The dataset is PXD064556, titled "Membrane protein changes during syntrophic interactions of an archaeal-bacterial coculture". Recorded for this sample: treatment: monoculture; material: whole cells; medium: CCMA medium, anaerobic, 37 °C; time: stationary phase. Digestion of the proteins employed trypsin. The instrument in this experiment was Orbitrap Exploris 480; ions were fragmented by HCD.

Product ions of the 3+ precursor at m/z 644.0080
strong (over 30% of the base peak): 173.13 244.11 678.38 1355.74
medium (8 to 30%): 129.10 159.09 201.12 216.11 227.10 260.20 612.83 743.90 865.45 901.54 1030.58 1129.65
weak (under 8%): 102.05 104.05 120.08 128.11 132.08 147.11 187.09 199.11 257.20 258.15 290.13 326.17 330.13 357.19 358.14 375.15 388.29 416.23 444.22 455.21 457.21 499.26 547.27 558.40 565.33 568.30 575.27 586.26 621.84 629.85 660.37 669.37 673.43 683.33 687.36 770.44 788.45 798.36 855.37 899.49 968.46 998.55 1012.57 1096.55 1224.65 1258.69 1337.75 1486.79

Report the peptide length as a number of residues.
A total of 17 residues.

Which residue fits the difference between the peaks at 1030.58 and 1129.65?
The difference is 99.07, which corresponds to valine (V), residue mass 99.07.

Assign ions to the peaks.
260.20 -> y2, 388.29 -> y3, 558.40 -> y5, 673.43 -> y6, 788.45 -> y7, 901.54 -> y8, 1030.58 -> y9, 1129.65 -> y10, 565.33 -> y10++, 1258.69 -> y11, 629.85 -> y11++, 1355.74 -> y12, 678.38 -> y12++, 1486.79 -> y13, 743.90 -> y13++, 865.45 -> y15++, 201.12 -> b2, 258.15 -> b3, 444.22 -> b4, 575.27 -> b5, 770.44 -> y7-H2O, 1012.57 -> y9-H2O, 669.37 -> y12-H2O++, 173.13 -> a2, 416.23 -> a4, 547.27 -> a5, 199.11 -> internal-PE-CO, 216.11 -> internal-GW-CO, 227.10 -> internal-PE, 244.11 -> internal-GW, 257.20 -> internal-KK, 326.17 -> internal-PEV, 357.19 -> internal-LGW, 358.14 -> internal-MPE, 375.15 -> internal-GWM, 455.21 -> internal-PEVE, 457.21 -> internal-MPEV, 568.30 -> internal-PEVEL, 683.33 -> internal-PEVELD, 102.05 -> E immonium, 104.05 -> M immonium, 159.09 -> W immonium

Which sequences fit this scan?
SLGWMPEVELDDGIKKI
Posterior probability: 99%